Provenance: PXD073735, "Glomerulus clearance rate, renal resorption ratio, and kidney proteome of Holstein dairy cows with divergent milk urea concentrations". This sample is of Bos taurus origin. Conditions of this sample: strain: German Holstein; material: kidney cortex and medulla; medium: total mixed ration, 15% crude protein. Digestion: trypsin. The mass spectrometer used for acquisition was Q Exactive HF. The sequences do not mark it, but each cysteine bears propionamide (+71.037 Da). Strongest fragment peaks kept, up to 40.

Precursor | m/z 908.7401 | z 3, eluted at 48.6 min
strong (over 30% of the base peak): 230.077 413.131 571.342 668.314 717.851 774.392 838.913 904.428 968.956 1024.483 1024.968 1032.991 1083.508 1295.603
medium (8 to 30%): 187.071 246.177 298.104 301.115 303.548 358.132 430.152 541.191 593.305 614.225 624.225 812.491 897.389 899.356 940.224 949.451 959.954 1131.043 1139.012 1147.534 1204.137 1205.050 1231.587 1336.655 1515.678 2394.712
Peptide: EGEDQTQEMELVETRPSGDGNFQK - secure
Monoisotopic mass: 2723.1981 Da; Share of listed intensity explained: 58%; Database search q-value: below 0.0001; Order not fixed by the main ion series: E1-G2, E13-D19, G20-K24
Annotated peaks: 593.305 = y5, 668.314 = y12 2+, 717.851 = y13 2+, 774.392 = y14 2+, 838.913 = y15 2+, 904.428 = y16 2+, 968.956 = y17 2+, 1032.991 = y18 2+, 1083.508 = y19 2+, 1147.534 = y20 2+, 1205.050 = y21 2+, 187.071 = b2, 959.954 = y17-H2O 2+, 298.104 = b3-H2O, 413.131 = b4-H2O, 541.191 = b5-H2O, 230.077 = int. GDG